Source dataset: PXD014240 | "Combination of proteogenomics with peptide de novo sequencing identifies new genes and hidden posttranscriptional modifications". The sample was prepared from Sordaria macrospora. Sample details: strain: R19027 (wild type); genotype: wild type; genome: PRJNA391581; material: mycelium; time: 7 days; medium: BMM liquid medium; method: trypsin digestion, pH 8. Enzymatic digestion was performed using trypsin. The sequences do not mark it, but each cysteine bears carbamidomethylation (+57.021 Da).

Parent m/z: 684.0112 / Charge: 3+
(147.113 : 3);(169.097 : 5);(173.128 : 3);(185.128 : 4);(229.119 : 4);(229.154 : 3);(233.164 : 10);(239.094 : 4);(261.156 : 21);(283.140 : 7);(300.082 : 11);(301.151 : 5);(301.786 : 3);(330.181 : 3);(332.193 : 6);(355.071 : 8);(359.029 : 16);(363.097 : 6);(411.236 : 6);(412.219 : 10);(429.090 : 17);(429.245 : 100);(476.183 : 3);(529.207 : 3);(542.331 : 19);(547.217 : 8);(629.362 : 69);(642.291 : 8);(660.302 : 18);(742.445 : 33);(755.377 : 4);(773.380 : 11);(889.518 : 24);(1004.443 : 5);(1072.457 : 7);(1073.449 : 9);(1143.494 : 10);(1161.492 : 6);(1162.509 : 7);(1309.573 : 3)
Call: LASCDLIDDSAFLSLPANK (high)
Mods: only the fixed ones; Formula: C89H144N22O31S; Precursor mass error: +1.4 ppm; Explained intensity: 78%; Bond coverage: 12 of 18; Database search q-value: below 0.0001; From protein: F-box domain-containing protein (SMACR_03920, A0A8S8ZZU2); Organism: Sordaria macrospora; Precursor neutral mass: 2049.012 Da
Fragment matches: 147.113 -> y1, 169.097 -> PA internal, 185.128 -> b2, 229.119 -> DL internal, 261.156 -> y2, 283.140 -> PAN internal, 332.193 -> y3, 363.097 -> SCD internal, 411.236 -> y4-18, 412.219 -> y4-17, 429.245 -> y4, 476.183 -> SCDL internal, 529.207 -> b5-18, 542.331 -> y5, 547.217 -> b5, 629.362 -> y6, 642.291 -> b6-18, 660.302 -> b6, 742.445 -> y7, 755.377 -> b7-18, 773.380 -> b7, 889.518 -> y8, 1072.457 -> b10-18, 1143.494 -> b11-18